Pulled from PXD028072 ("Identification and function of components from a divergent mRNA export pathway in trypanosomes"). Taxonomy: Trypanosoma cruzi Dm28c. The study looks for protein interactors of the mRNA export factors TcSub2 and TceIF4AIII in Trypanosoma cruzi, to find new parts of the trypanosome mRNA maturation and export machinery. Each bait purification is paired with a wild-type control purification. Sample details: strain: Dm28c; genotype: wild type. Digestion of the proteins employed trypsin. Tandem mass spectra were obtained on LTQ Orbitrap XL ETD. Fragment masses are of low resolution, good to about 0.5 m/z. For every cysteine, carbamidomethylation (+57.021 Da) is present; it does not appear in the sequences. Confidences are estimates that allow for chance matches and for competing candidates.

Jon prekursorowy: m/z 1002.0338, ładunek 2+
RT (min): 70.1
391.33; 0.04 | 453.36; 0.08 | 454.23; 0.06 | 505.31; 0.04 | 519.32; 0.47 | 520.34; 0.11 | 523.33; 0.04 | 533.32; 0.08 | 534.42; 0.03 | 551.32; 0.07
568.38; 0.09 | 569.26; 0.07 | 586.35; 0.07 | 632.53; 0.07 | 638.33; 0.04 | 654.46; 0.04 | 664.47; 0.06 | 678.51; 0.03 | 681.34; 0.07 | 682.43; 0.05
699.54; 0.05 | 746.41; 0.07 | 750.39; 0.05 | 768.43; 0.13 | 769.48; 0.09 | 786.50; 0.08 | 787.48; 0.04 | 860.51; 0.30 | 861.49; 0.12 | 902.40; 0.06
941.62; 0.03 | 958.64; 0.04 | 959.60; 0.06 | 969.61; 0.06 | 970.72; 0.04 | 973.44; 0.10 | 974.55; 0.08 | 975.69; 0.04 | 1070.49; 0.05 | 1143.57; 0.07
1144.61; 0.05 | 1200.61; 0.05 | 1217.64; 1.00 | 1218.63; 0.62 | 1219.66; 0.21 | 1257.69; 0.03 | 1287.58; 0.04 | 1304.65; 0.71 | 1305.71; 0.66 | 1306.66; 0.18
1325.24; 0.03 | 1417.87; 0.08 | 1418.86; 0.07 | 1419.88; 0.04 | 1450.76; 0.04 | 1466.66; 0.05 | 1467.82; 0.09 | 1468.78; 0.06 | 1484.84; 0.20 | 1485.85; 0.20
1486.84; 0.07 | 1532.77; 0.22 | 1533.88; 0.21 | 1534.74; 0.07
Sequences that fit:
* SINGVDISPFINNLPFQK: 0.99
Modifications: none
Backbone bonds with an ion: 10 of 17
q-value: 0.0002
Protein's organism: Trypanosoma cruzi
Order taken from the database: I2-V5, P9-F10, P15-K18
Peak identities:
519.32 → y4
632.53 → y5
746.41 → y6
860.51 → y7
973.44 → y8
1217.64 → y10
1304.65 → y11
1417.87 → y12
1532.77 → y13
958.64 → y17²⁺
586.35 → b6
699.54 → b7
786.50 → b8
1143.57 → b11
1257.69 → b12
1484.84 → b14
1200.61 → y10-NH3
453.36 → b5-H2O
568.38 → b6-H2O
681.34 → b7-H2O
768.43 → b8-H2O
1466.66 → b14-H2O
1467.82 → b14-NH3
520.34 → y4 M+1
787.48 → b8 M+1
861.49 → y7 M+1
1144.61 → b11 M+1
1218.63 → y10 M+1
1305.71 → y11 M+1
1418.86 → y12 M+1
1468.78 → b14-NH3 M+1
1485.85 → b14 M+1
1533.88 → y13 M+1